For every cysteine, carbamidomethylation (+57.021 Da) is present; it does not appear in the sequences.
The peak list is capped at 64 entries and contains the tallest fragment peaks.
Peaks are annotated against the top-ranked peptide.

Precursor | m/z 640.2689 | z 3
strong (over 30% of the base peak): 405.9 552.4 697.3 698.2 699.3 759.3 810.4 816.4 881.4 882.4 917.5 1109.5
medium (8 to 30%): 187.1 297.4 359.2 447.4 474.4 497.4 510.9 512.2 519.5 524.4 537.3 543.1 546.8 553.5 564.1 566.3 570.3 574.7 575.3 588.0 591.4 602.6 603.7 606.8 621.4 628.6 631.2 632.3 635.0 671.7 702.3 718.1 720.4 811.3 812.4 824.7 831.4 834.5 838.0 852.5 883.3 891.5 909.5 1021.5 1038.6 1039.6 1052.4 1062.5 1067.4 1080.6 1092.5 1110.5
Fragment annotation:
y5: 697.3
y7: 881.4
y6: 810.4
y6++: 405.9
y7 isotope: 882.4
y5 isotope: 698.2
b11: 1109.5
b5: 552.4
y6 isotope: 811.3
b9: 909.5
y4: 537.3
b7-H2O: 720.4
b11 isotope: 1110.5
b10: 1038.6
b8: 852.5
y10++: 591.4
b10-H2O++: 510.9
b10 isotope: 1039.6
y15++: 838.0
b5 isotope: 553.5
b9-H2O: 891.5
Best candidate: EDGHLSVNGEALCDDCK
ID confidence: very high
Competing matches: none
Modified residues: only the fixed ones | Monoisotopic mass: 1917.7833 Da | Precursor error: +0.8 ppm | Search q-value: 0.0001

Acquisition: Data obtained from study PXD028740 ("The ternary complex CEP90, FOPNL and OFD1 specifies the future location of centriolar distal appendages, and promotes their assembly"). The sample is from Homo sapiens. Sample conditions: strain: HEK293 Flp-In T-REx; material: centrosome-nucleus complexes; extract: streptavidin pull-down (BioID). Enzymatic digestion was performed using trypsin. Mass spectrometer: Orbitrap Fusion. Fragmentation method: CID. Expect fragment mass errors of up to 0.5 m/z.